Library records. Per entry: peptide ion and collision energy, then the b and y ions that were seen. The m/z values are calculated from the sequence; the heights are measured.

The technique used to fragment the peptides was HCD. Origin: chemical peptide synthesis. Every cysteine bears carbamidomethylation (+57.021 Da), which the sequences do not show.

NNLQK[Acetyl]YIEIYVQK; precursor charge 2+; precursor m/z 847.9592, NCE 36
147.113 (12)[y(1)] 229.093 (100)[b(2)] 275.171 (26)[y(2)]
342.177 (47)[b(3)] 374.240 (26)[y(3)] 470.236 (8)[b(4)]
537.303 (44)[y(4)] 640.341 (9)[b(5)] 650.387 (16)[y(5)]
779.430 (21)[y(6)] 803.405 (2)[b(6)] 892.514 (15)[y(7)]
916.489 (1)[b(7)] 1055.577 (22)[y(8)] 1225.683 (11)[y(9)]
1353.741 (2)[y(10)]

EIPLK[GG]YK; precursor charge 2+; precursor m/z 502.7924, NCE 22
243.134 (14)[b(2)] 310.176 (4)[y(2)] 381.729 (100)[y(5)(2+)]
552.314 (3)[y(3)] 665.398 (1)[y(4)] 762.451 (32)[y(5)]

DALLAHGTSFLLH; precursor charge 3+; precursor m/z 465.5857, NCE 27
156.077 (63)[y(1)] 187.071 (45)[b(2)] 269.161 (14)[y(2)]
300.155 (14)[b(3)] 382.245 (5)[y(3)] 413.239 (1)[b(4)]
456.240 (53)[y(8)(2+)] 491.759 (47)[y(9)(2+)] 529.313 (3)[y(4)]
548.301 (85)[y(10)(2+)] 604.843 (100)[y(11)(2+)] 616.345 (5)[y(5)]
640.362 (5)[y(12)(2+)] 717.393 (3)[y(6)] 774.414 (20)[y(7)]
911.473 (4)[y(8)] 982.510 (4)[y(9)]

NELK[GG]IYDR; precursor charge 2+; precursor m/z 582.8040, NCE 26
175.119 (19)[y(1)] 244.093 (64)[b(2)] 290.146 (19)[y(2)]
357.177 (28)[b(3)] 453.209 (53)[y(3)] 461.261 (41)[y(6)(2+)]
525.783 (39)[y(7)(2+)] 566.293 (100)[y(4)] 599.315 (17)[b(4)]
712.399 (8)[b(5)] 808.431 (90)[y(5)] 875.462 (4)[b(6)]
921.515 (70)[y(6)] 1050.558 (7)[y(7)]

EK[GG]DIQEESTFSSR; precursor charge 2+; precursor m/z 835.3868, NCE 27
175.119 (5)[y(1)] 262.151 (9)[y(2)] 349.183 (25)[y(3)]
372.188 (20)[b(2)] 487.215 (13)[b(3)] 496.251 (19)[y(4)]
597.299 (19)[y(5)] 600.299 (10)[b(4)] 684.331 (42)[y(6)]
728.357 (7)[b(5)] 770.866 (12)[y(12)(2+)] 813.374 (53)[y(7)]
857.400 (6)[b(6)] 942.416 (81)[y(8)] 1070.475 (100)[y(9)]
1183.559 (44)[y(10)] 1298.586 (82)[y(11)] 1321.591 (3)[b(10)]

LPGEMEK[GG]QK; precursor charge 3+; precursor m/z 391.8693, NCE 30
147.113 (42)[y(1)] 211.144 (16)[b(2)] 268.166 (4)[b(3)]
275.171 (35)[y(2)] 389.200 (5)[y(5)(2+)] 397.208 (43)[b(4)]
453.721 (8)[y(6)(2+)] 517.309 (70)[y(3)] 528.249 (14)[b(5)]
530.758 (100)[y(8)(2+)] 646.352 (40)[y(4)] 657.291 (5)[b(6)]
777.392 (41)[y(5)] 906.435 (52)[y(6)] 963.456 (64)[y(7)]